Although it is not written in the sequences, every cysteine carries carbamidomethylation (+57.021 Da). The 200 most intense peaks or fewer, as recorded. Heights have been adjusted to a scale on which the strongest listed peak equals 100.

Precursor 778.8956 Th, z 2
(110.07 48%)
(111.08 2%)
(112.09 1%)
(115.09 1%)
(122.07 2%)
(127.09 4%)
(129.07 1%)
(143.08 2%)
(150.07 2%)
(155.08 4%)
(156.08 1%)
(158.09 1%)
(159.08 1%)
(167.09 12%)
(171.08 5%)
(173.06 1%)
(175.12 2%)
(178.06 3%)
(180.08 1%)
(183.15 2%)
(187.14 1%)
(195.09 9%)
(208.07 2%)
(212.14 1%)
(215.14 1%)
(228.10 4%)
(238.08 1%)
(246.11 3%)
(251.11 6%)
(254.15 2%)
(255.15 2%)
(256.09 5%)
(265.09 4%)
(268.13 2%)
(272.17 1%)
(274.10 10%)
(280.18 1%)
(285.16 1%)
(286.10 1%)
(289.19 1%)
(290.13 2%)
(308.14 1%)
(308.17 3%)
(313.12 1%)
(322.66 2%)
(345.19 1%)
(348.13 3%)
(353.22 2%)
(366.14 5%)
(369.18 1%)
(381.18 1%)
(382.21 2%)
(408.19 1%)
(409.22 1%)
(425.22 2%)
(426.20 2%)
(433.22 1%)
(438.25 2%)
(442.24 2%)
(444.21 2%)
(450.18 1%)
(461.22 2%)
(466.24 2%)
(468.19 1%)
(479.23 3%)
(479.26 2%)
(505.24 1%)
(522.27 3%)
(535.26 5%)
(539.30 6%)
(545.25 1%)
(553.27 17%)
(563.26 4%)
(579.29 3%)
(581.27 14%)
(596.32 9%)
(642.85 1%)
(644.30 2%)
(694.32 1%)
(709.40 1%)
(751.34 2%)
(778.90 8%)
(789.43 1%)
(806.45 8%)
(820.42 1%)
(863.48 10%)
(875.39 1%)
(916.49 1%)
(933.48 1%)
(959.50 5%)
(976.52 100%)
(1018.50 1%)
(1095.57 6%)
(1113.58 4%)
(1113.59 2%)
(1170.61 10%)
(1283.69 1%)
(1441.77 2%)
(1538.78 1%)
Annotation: 110.07 -> immonium H; 111.08 -> immonium H iso1; 112.09 -> immonium R-NH3; 127.09 -> internal-GP-CO; 143.08 -> internal-P[+15.9949]G-CO; 155.08 -> internal-GP; 158.09 -> y1-NH3; 159.08 -> internal-GT; 167.09 -> internal-GH-CO; 171.08 -> internal-P[+15.9949]G; 173.06 -> b2; 175.12 -> y1; 187.14 -> internal-TL-CO; 195.09 -> internal-GH; 215.14 -> internal-TL; 246.11 -> a3; 251.11 -> internal-HP[+15.9949]; 255.15 -> y2-NH3; 256.09 -> b3-H2O; 268.13 -> internal-P[+15.9949]GP; 272.17 -> y2; 274.10 -> b3; 308.14 -> internal-GHP[+15.9949]; 308.17 -> internal-LGH; 369.18 -> b4-H2O; 409.22 -> internal-TLGH; 425.22 -> y4-NH3; 426.20 -> b5-H2O; 442.24 -> y4; 444.21 -> b5; 522.27 -> y5-NH3; 539.30 -> y5; 553.27 -> a6; 563.26 -> b6-H2O; 579.29 -> y6-NH3; 581.27 -> b6; 596.32 -> y6; 694.32 -> b7; 709.40 -> y7; 751.34 -> b8; 778.90 -> precursor 2+; 789.43 -> y8-NH3; 806.45 -> y8; 863.48 -> y9; 959.50 -> y10-NH3; 976.52 -> y10; 1018.50 -> b11; 1113.58 -> y11; 1170.61 -> y12; 1283.69 -> y13; 1441.77 -> y15
Putative peptide: DGTLGHP[+15.9949]GPIGPP[+15.9949]GPR, probability 0.75
Measured neutral mass: 1555.777 Da

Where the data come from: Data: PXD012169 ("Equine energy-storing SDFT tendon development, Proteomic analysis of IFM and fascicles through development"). This sample is of Equus caballus origin. Protease for the digest: trypsin. The peptides were measured on Q Exactive.